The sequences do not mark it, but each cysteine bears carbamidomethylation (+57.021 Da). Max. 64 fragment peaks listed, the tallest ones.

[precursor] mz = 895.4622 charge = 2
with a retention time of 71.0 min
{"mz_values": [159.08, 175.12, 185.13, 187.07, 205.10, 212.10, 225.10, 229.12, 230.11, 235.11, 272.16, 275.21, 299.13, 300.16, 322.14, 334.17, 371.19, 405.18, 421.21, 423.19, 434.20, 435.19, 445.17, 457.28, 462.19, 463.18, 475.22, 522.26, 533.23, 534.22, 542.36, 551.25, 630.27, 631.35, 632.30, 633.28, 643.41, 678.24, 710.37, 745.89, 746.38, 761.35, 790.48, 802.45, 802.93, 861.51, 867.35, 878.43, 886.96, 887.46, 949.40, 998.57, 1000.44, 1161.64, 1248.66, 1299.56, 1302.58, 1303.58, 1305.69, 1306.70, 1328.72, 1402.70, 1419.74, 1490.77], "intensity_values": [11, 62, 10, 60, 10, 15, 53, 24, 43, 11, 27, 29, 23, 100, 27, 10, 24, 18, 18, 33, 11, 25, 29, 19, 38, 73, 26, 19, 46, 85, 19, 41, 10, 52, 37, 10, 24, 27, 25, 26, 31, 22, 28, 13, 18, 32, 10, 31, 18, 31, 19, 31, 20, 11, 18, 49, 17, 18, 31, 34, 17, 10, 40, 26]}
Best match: DALANGSYHAFTGPLKK
Conf.: 0.99
Modified residues: none
Elemental formula: C81H124N22O24
Calculated mass: 1788.9159 Da
Precursor error: -3.4 ppm
Cleavages seen: 12 of 16
Source protein: Bmp family protein (SPO0648, Q5LVQ2)
Species: Ruegeria pomeroyi
Precursor neutral mass: 1788.910 Da
Matched peaks:
y2 +KK 275.21
y5 +GPL 542.36
y6 +T 643.41
y7 +F 790.48
y8 +A 861.51
y9 +H 998.57
y10 +Y 1161.64
y11 +S 1248.66
y12 +G 1305.69
y13 +N 1419.74
y13(2+) 710.37
y14 +A 1490.77
y14(2+) 745.89
y15(2+) +L 802.45
b2 +DA 187.07
b3 +L 300.16
b4 +A 371.19
b10 1000.44
y13-17 1402.70
a2 159.08
a3 272.16
parent-17(2+) 886.96
parent-17(2+) isotope 887.46
y12 isotope 1306.70

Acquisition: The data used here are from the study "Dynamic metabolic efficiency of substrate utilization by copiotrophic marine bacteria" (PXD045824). The study's record names Alteromonas macleodii and Ruegeria pomeroyi DSS-3. Recorded for this sample: strain: DSS-3; material: cells; medium: acetate. The digest was prepared with trypsin. Data were collected on Orbitrap Fusion.